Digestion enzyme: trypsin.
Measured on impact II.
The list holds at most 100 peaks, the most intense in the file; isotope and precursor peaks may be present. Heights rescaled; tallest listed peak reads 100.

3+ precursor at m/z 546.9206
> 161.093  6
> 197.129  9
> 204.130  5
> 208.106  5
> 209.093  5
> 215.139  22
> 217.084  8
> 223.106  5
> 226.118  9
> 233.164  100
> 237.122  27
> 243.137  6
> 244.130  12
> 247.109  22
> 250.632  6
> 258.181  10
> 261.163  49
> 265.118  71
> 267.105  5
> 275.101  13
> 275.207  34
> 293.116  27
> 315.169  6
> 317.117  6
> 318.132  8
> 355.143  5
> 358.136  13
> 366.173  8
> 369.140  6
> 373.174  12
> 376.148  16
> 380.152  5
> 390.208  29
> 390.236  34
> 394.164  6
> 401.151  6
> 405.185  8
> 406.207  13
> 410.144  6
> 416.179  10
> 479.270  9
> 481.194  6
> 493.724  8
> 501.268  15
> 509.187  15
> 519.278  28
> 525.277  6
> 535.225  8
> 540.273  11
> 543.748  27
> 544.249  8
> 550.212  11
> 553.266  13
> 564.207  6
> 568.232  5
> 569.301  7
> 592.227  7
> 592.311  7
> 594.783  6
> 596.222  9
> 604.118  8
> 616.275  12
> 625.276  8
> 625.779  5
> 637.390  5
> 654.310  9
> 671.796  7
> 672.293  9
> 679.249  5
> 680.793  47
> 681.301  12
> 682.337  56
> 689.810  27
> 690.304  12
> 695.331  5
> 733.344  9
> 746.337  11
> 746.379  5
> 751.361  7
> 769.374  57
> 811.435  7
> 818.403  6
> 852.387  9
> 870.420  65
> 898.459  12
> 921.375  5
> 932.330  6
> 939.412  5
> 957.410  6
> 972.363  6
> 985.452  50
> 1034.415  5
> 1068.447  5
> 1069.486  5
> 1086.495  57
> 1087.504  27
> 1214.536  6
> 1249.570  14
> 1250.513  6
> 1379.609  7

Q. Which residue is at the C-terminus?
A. Lysine, symbol K.

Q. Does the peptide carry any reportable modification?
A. None.

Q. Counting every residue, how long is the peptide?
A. Residues: 13.

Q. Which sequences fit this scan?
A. {"FLEYTDTSYEDKK": 0.99}

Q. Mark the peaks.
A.
  217.084 TD internal
  233.164 a2
  237.122 YT-CO internal
  244.130 DK internal
  247.109 YT-H2O internal
  258.181 y2-NH3
  261.163 b2
  265.118 YT internal
  275.101 EY-H2O internal
  275.207 y2
  293.116 EY internal
  318.132 TDT internal
  373.174 EDK internal
  376.148 EYT-H2O internal
  390.208 b3
  390.236 y3
  394.164 EYT internal
  481.194 YTDT internal
  501.268 y4-H2O
  509.187 EYTD internal
  519.278 y4
  543.748 y9²⁺
  544.249 y9²⁺ 13C
  553.266 b4
  616.275 y10-H2O²⁺
  625.276 y10²⁺
  625.779 y10²⁺ 13C
  654.310 b5
  680.793 y11-H2O²⁺
  681.301 y11-H2O²⁺ 13C
  682.337 y5
  689.810 y11²⁺
  746.337 y12²⁺
  751.361 y6-H2O
  769.374 y6
  852.387 b7-H2O
  870.420 y7
  939.412 b8-H2O
  957.410 b8
  985.452 y8
  1069.486 y9-NH3
  1086.495 y9
  1087.504 y9 13C
  1249.570 y10

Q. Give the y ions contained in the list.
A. y2, y3, y4, y5, y6, y7, y8, y9, y10, y11 and y12.

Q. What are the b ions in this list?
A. b2, b3, b4, b5 and b8.